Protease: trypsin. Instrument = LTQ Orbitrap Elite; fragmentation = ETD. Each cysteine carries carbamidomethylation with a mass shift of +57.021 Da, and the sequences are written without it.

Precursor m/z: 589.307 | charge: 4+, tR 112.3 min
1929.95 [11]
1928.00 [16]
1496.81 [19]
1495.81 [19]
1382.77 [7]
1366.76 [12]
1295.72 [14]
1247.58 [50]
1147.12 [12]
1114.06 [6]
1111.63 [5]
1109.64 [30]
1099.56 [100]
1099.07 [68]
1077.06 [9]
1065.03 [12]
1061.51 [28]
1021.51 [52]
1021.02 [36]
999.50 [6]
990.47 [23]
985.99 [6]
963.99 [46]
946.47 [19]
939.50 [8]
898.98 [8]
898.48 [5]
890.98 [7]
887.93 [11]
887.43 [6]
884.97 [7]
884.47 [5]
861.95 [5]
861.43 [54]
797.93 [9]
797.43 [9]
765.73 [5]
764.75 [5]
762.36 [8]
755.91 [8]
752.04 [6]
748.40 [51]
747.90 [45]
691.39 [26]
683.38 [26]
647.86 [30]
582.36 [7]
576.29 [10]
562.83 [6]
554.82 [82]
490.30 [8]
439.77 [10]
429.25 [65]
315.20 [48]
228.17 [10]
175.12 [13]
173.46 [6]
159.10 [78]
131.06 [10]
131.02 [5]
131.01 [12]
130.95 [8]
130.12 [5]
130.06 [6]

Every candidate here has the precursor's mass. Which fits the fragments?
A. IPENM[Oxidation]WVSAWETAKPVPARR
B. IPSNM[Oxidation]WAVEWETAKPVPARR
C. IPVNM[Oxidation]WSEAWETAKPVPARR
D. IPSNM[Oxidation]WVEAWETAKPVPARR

The answer is IPSNM[Oxidation]WVEAWETAKPVPARR, option D. Matching the c and z ions to the spectrum gives 15 for A, 18 for B, 18 for C and 22 for D.

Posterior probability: 98%
Ion assignments: 159.10 z1, 175.12 y1, 228.17 c2, 315.20 c3, 429.25 c4, 439.77 z8++, 490.30 z9++, 554.82 z10++, 576.29 c5, 582.36 z5, 647.86 z11++, 683.38 z12++, 747.90 z13++, 748.40 z13++ isotope, 762.36 c6, 797.43 z14++, 797.93 z14++ isotope, 861.43 c7, 887.43 c15++, 887.93 c15++ isotope, 963.99 z16++, 990.47 c8, 1021.02 c18++, 1021.51 c18++ isotope, 1061.51 c9, 1099.07 c19++, 1099.56 c19++ isotope, 1109.64 z10+H, 1247.58 c10, 1295.72 z11+H, 1366.76 z12+H, 1495.81 z13+H, 1496.81 z13+H isotope